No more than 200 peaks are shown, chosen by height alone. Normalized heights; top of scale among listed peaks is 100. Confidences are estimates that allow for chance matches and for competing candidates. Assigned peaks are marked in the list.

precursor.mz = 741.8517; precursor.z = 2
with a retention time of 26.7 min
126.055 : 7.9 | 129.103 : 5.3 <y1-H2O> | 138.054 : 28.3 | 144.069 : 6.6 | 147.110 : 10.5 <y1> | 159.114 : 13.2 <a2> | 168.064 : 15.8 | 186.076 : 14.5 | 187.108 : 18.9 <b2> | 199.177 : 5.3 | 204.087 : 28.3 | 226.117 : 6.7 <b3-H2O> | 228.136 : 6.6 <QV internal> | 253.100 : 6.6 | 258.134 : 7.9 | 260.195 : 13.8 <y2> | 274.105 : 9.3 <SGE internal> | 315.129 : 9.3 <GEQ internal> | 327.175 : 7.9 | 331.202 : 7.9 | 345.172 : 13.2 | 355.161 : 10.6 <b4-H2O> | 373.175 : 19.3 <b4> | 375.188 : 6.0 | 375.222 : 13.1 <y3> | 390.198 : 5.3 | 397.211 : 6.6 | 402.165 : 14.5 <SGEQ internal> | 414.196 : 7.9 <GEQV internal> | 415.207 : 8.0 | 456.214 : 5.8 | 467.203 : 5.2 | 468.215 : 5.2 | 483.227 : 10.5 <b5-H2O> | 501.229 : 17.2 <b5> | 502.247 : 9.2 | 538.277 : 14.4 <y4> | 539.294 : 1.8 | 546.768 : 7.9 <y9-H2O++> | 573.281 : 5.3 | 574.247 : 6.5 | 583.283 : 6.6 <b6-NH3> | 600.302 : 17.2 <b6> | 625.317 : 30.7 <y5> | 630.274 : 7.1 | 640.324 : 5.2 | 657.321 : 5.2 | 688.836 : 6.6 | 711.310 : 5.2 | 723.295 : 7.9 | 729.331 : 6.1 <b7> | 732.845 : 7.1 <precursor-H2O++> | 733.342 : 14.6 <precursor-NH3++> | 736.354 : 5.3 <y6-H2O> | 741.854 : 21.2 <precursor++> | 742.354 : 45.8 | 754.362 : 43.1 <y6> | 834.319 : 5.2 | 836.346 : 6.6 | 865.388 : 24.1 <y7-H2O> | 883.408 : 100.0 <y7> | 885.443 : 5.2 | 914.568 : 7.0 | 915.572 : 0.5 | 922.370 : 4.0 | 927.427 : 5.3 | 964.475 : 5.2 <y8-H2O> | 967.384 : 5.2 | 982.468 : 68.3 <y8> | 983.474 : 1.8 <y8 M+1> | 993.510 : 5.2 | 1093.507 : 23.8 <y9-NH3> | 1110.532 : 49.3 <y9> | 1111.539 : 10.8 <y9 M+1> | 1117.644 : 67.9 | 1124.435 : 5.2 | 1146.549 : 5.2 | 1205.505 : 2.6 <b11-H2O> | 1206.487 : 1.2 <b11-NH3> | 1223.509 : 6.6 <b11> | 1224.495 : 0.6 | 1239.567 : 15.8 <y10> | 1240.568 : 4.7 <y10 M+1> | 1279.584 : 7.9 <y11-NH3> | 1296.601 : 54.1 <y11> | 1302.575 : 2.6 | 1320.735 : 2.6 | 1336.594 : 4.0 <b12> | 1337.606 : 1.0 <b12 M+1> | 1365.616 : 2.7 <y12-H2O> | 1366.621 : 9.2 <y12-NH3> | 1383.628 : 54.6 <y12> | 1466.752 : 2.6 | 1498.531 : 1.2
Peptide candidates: {"VSGEQVEESYDLK": "99%"}
Elemental formula: C63H99N15O26
Calculated monoisotopic mass: 1481.6886 Da
Error: +0.2 ppm
Bonds covered: 12 of 12
From protein: TEP1-F (Q8IT76)
Measured neutral mass: 1481.689 Da
Stretches of unproven order: none

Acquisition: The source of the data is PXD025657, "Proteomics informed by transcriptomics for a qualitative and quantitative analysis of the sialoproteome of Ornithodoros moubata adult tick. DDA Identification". Species sampled: Ornithodoros moubata. Digestion: trypsin. Spectra from TripleTOF 6600.